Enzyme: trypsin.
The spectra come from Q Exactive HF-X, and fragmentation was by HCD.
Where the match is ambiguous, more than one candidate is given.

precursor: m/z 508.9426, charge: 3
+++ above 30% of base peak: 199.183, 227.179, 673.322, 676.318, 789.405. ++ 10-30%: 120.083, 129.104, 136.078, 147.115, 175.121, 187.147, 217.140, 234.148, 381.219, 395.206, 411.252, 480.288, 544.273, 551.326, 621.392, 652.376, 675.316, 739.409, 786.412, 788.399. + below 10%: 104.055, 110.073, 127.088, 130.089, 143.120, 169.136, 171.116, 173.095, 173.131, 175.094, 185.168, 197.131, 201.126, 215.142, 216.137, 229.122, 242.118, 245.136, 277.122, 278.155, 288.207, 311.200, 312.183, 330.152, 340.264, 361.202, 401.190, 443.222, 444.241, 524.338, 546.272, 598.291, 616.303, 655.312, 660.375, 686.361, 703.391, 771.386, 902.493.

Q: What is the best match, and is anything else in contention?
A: KSIDGDGLSTAVFSK (prob. 0.99)

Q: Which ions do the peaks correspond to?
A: {"120.083": "immonium F", "129.104": "y1-H2O", "130.089": "y1-NH3", "147.115": "y1", "216.137": "b2", "234.148": "y2", "361.202": "y7-H2O++", "381.219": "y3", "480.288": "y4", "551.326": "y5", "598.291": "b6-H2O", "616.303": "b6", "652.376": "y6", "655.312": "b7-H2O", "673.322": "b7", "739.409": "y7", "786.412": "b8"}
Probable co-eluting peptide: LILMTMHR [z=2] - y1 175.121, b2 227.179, y2 312.183, b3 340.264, y3 443.222, y4 544.273, y5 675.316, y6 788.399